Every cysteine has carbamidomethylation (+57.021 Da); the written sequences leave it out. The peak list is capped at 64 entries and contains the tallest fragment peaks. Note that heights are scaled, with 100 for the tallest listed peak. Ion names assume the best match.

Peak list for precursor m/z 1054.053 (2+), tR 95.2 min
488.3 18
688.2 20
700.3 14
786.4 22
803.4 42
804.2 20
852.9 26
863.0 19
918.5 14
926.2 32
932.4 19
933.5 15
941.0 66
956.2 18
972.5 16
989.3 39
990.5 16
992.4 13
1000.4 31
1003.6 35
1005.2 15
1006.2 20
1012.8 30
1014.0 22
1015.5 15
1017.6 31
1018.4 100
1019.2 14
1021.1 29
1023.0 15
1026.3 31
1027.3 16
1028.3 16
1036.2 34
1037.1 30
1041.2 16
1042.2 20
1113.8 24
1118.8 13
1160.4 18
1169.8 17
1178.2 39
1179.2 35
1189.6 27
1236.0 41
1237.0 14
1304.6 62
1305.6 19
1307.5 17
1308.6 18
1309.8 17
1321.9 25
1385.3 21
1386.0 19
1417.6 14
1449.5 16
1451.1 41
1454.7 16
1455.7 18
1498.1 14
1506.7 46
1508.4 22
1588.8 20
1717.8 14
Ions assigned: y4 488.3, y6 700.3, b7-NH3 786.4, b7 803.4, b7 13C 804.2, b8 918.5, y16++ 941.0, y8-NH3 972.5, y8 989.3, y8 13C 990.5, b9 1005.2, y10 1189.6, y11 1304.6, y11 13C 1305.6, y12 1417.6, y14 1588.8, y15 or b15-NH3 1717.8
Ranking:
#1 LIYEGNIDSLCELVDILK (confident)
Modifications: only the fixed ones
Monoisotopic mass: 2106.0919 Da
Explained intensity: 27%
Neutral mass: 2106.091 Da

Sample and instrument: Peptides were generated by digestion with trypsin. Precursors were fragmented using CID. Expect fragment mass errors of up to 0.5 m/z.